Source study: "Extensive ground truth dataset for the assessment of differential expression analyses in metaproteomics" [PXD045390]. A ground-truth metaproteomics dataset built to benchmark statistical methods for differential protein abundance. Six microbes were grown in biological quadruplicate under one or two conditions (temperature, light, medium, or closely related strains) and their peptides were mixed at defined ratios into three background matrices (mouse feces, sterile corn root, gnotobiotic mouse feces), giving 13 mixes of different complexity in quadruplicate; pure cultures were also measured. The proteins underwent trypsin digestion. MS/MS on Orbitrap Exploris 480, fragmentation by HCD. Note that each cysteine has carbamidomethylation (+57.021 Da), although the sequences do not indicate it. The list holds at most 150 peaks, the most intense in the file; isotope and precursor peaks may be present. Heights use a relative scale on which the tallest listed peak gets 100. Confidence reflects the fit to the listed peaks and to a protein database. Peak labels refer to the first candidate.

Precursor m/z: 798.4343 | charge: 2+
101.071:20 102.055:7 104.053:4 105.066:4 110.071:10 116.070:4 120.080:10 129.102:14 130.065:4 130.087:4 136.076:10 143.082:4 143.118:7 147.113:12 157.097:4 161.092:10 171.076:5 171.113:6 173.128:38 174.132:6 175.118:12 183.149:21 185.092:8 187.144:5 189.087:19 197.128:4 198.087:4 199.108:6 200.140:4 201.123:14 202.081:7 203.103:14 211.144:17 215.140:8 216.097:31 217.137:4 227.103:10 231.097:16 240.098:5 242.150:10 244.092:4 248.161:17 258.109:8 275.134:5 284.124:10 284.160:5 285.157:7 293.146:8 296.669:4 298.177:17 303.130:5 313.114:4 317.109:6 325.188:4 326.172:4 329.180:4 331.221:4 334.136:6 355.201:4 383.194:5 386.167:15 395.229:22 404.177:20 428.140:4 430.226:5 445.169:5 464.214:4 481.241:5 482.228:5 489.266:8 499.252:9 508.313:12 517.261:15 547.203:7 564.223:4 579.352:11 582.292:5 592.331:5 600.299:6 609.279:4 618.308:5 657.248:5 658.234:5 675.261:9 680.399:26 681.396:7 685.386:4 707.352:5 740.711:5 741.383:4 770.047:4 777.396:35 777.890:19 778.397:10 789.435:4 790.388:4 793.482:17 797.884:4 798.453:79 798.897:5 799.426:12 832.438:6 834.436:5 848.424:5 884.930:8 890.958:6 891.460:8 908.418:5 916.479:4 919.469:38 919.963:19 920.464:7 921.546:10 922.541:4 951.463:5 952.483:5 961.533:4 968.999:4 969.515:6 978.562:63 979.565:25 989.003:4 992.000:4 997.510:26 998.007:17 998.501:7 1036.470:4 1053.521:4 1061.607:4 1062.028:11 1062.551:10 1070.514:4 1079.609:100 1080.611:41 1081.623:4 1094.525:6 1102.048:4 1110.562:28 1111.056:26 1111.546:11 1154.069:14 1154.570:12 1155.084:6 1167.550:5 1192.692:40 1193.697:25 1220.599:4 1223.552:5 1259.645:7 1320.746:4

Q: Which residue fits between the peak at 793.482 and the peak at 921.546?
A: A residue mass of 128.059, that of glutamine (Q), matches the observed gap of 128.064.

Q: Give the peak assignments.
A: 101.071 -> imm(Q) | 120.080 -> imm(F) | 129.102 -> y1-H2O | 130.087 -> y1-NH3 | 147.113 -> y1 | 161.092 -> a2 | 171.076 -> b2-H2O | 189.087 -> b2 | 248.161 -> y2 | 258.109 -> b3-H2O | 303.130 -> int(SSQ) | 329.180 -> int(SQL) | 386.167 -> b4-H2O | 395.229 -> y3 | 404.177 -> b4 | 430.226 -> int(SQLT) | 489.266 -> a5 | 499.252 -> b5-H2O | 508.313 -> y4 | 517.261 -> b5 | 579.352 -> y5 | 600.299 -> b6-H2O | 618.308 -> b6 | 680.399 -> y6 | 681.396 -> y6 13C | 789.435 -> precursor-H2O²⁺ | 793.482 -> y7 | 916.479 -> b9 | 921.546 -> y8 | 961.533 -> y9-NH3 | 978.562 -> y9 | 979.565 -> y9 13C | 1061.607 -> y10-H2O | 1079.609 -> y10 | 1080.611 -> y10 13C | 1081.623 -> y10 13C2 | 1192.692 -> y11 | 1193.697 -> y11 13C | 1320.746 -> y12

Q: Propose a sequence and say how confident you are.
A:
  TSSQLTGQITALFTK [firm]

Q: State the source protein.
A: Signal recognition particle receptor FtsY (ftsY, Q1MAL1, Rhizobium johnstonii), residues 240 to 254; the same sequence is also encoded elsewhere (other genes: 1).

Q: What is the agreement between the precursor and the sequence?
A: Calc. m/z 798.4356, error -1.6 ppm.